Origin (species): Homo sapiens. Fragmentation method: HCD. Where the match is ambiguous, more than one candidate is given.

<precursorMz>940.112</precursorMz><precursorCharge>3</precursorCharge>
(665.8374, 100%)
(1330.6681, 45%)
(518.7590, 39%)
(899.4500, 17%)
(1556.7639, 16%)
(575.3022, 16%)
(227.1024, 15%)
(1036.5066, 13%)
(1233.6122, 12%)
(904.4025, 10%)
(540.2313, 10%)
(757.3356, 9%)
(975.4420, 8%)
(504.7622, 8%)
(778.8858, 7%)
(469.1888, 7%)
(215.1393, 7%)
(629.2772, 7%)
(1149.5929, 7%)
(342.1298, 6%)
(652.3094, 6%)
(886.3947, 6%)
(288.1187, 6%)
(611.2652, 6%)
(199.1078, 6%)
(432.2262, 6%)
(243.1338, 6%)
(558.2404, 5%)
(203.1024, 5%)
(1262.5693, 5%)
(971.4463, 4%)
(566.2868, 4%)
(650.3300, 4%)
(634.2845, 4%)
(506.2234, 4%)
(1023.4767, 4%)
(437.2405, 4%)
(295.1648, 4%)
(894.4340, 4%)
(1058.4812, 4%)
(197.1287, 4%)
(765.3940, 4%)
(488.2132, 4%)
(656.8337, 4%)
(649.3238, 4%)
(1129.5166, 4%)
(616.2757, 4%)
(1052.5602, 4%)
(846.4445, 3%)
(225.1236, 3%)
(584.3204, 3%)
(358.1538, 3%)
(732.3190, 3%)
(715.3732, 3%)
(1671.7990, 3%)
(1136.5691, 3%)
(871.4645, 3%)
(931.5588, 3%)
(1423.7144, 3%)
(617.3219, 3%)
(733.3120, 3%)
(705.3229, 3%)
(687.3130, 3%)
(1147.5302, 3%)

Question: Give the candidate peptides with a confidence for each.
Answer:
1. EIEDAAQFATADPEPPLEELGYHIY, probability 99%

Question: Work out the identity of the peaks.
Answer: y2 295.1648; y3 432.2262; y5 652.3094; y6 765.3940; y7 894.4340; y8 1023.4767; y9 1136.5691; y10 1233.6122; y11 1330.6681; y11 2+ 665.8374; y13 1556.7639; y13 2+ 778.8858; y14 1671.7990; b2 243.1338; b5 558.2404; b6 629.2772; b7 757.3356; b8 904.4025; b9 975.4420; b11 1147.5302; y11-H2O 2+ 656.8337; b2-H2O 225.1236; b4-H2O 469.1888; b5-H2O 540.2313; b6-H2O 611.2652; b8-H2O 886.3947; b10-H2O 1058.4812; b11-H2O 1129.5166; a2 215.1393; PE-CO internal 199.1078; PE internal 227.1024; TAD internal 288.1187; DPE internal 342.1298; GYH internal 358.1538; EPPL internal 437.2405

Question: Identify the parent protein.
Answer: Pyruvate dehydrogenase E1 component subunit alpha, somatic form, mitochondrial (PDHA1, P08559), residues 345 to 369.

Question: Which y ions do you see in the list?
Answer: y2, y3, y5, y6, y7, y8, y9, y10, y11, y13 and y14.

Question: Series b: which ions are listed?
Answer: b2, b5, b6, b7, b8, b9 and b11.